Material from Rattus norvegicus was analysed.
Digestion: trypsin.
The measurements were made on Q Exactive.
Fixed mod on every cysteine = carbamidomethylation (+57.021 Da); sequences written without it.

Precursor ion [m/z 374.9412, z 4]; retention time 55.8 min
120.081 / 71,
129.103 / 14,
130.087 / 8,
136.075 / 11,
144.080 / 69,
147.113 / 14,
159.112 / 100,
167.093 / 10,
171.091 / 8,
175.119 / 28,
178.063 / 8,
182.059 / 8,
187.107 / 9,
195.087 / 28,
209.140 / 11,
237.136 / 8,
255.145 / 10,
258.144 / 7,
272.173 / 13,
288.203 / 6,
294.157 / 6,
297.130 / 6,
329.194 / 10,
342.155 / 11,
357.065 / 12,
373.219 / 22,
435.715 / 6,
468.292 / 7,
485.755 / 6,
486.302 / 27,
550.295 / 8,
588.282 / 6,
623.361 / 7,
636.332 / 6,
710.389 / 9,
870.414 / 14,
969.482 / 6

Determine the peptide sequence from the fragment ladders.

With m/z 374.9412 and charge 4+, the precursor has a neutral mass of 1495.736 Da.

y ladder (C-terminus first), start = water + proton (19.018):
y1 175.119: +156.101 = R
y2 272.173: +97.054 = P
y3 373.219: +101.046 = T
y4 486.302: +113.083 = L/I
y5 623.361: +137.059 = H
y6 710.389: +87.028 = S
y7 870.414: +160.025 = C(+57.02)
y8 969.482: +99.068 = V
Subtract the last y ion from the whole peptide (MH+): 527.26 = a gap, left open

Partial sequence: {527.26}VCSHLTPR. I and L are not distinguished.

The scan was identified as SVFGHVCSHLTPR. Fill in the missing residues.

The gap of 527.26 is SVFGH, calculated 527.249.
Whole peptide: calculated 1495.735 Da, measured 1495.736.

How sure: 99%
Fragment matches: {"a(2)": 159.112, "immonium F": 120.081, "int. GH": 195.087, "y(1)": 175.119, "y(4)": 486.302, "y(3)": 373.219, "y(7)": 870.414, "y(2)": 272.173, "int. HV-CO": 209.140, "int. FGH": 342.155, "y(2)-NH3": 255.145, "int. GH-CO": 167.093, "y(6)": 710.389, "b(2)": 187.107, "int. HV": 237.136, "y(5)": 623.361, "y(4)-H2O": 468.292, "y(8)": 969.482, "y(7)(2+)": 435.715, "int. GHV": 294.157}